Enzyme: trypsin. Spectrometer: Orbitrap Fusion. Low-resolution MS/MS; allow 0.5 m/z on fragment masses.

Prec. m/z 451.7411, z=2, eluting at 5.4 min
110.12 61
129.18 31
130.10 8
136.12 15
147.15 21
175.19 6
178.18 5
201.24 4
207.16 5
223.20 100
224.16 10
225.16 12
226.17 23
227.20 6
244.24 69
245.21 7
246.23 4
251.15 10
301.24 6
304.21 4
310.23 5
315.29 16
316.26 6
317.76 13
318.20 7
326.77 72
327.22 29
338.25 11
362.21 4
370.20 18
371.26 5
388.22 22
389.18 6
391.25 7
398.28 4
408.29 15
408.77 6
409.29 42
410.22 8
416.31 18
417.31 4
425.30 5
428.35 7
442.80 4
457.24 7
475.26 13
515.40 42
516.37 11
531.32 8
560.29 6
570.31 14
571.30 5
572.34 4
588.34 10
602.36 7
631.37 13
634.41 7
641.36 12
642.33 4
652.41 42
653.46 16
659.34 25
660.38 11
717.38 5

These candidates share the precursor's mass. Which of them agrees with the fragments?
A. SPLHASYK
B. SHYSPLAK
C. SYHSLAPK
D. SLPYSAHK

Pick C, SYHSLAPK.

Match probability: 0.99
Explained peaks: 147.15 -> y1 | 244.24 -> y2 | 315.29 -> y3 | 428.35 -> y4 | 515.40 -> y5 | 652.41 -> y6 | 326.77 -> y6^2 | 408.29 -> y7^2 | 251.15 -> b2 | 388.22 -> b3 | 475.26 -> b4 | 588.34 -> b5 | 659.34 -> b6 | 129.18 -> y1-H2O | 226.17 -> y2-H2O | 634.41 -> y6-H2O | 370.20 -> b3-H2O | 457.24 -> b4-H2O | 570.31 -> b5-H2O | 641.36 -> b6-H2O | 223.20 -> a2 | 560.29 -> a5 | 631.37 -> a6 | 442.80 -> prec-H2O^2 | 110.12 -> imm(H) | 136.12 -> imm(Y) | 371.26 -> b3-H2O iso1 | 389.18 -> b3 iso1 | 516.37 -> y5 iso1 | 571.30 -> b5-H2O iso1 | 642.33 -> b6-H2O iso1 | 653.46 -> y6 iso1 | 660.38 -> b6 iso1